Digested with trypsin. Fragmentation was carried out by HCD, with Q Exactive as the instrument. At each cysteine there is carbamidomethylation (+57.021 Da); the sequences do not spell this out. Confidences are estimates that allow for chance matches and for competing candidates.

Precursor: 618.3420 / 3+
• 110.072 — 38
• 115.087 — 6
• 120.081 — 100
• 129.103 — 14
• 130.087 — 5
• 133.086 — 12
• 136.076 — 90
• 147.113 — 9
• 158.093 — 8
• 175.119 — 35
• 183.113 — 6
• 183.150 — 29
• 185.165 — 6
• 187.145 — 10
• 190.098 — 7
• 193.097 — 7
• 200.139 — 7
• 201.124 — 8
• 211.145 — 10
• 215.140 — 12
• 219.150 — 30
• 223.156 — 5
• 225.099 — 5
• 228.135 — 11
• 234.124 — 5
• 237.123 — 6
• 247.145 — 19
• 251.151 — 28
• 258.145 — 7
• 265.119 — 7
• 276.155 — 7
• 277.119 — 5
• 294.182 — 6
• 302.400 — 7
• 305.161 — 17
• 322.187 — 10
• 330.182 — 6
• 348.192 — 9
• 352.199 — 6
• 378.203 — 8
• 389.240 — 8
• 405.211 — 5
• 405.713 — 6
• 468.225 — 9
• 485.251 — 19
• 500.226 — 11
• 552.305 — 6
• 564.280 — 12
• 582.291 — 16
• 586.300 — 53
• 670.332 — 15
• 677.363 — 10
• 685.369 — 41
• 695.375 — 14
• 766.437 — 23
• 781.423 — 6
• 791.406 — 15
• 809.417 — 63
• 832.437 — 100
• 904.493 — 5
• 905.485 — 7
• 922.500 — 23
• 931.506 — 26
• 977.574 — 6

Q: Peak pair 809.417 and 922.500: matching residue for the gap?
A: Here the gap is 113.083, a match for leucine or isoleucine (L/I) with its residue mass of 113.084.

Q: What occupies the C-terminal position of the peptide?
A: Residue: arginine (R).

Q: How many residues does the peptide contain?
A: Peptide length = 15 residues.

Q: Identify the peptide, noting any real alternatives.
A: LHTETLNIVFVTYFR 0.90

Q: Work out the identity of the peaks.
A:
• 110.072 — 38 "imm(H)"
• 115.087 — 6 "?"
• 120.081 — 100 "imm(F)"
• 129.103 — 14 "?"
• 130.087 — 5 "?"
• 133.086 — 12 "?"
• 136.076 — 90 "imm(Y)"
• 147.113 — 9 "?"
• 158.093 — 8 "y1-NH3"
• 175.119 — 35 "y1"
• 183.113 — 6 "internal-VT-H2O"
• 183.150 — 29 "?"
• 185.165 — 6 "?"
• 187.145 — 10 "internal-TL-CO"
• 190.098 — 7 "?"
• 193.097 — 7 "?"
• 200.139 — 7 "internal-LN-CO"
• 201.124 — 8 "internal-VT"
• 211.145 — 10 "?"
• 215.140 — 12 "internal-TL"
• 219.150 — 30 "internal-VF-CO"
• 223.156 — 5 "a2"
• 225.099 — 5 "?"
• 228.135 — 11 "internal-LN"
• 234.124 — 5 "?"
• 237.123 — 6 "internal-TY-CO"
• 247.145 — 19 "internal-VF"
• 251.151 — 28 "b2"
• 258.145 — 7 "?"
• 265.119 — 7 "internal-TY"
• 276.155 — 7 "?"
• 277.119 — 5 "?"
• 294.182 — 6 "?"
• 302.400 — 7 "?"
• 305.161 — 17 "y2-NH3"
• 322.187 — 10 "y2"
• 330.182 — 6 "?"
• 348.192 — 9 "b6 2+"
• 352.199 — 6 "b3"
• 378.203 — 8 "?"
• 389.240 — 8 "?"
• 405.211 — 5 "b7 2+"
• 405.713 — 6 "b7 2+ isotope"
• 468.225 — 9 "y3-NH3"
• 485.251 — 19 "y3"
• 500.226 — 11 "?"
• 552.305 — 6 "?"
• 564.280 — 12 "b5-H2O"
• 582.291 — 16 "b5"
• 586.300 — 53 "y4"
• 670.332 — 15 "?"
• 677.363 — 10 "b6-H2O"
• 685.369 — 41 "y5"
• 695.375 — 14 "b6"
• 766.437 — 23 "?"
• 781.423 — 6 "a7"
• 791.406 — 15 "b7-H2O"
• 809.417 — 63 "b7"
• 832.437 — 100 "y6"
• 904.493 — 5 "b8-H2O"
• 905.485 — 7 "?"
• 922.500 — 23 "b8"
• 931.506 — 26 "y7"
• 977.574 — 6 "?"

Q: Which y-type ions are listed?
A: y1, y2, y3, y4, y5, y6 and y7.

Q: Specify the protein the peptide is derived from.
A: Nucleolar complex protein 3 homolog (NOC3L, Q8WTT2), residues 490 to 504.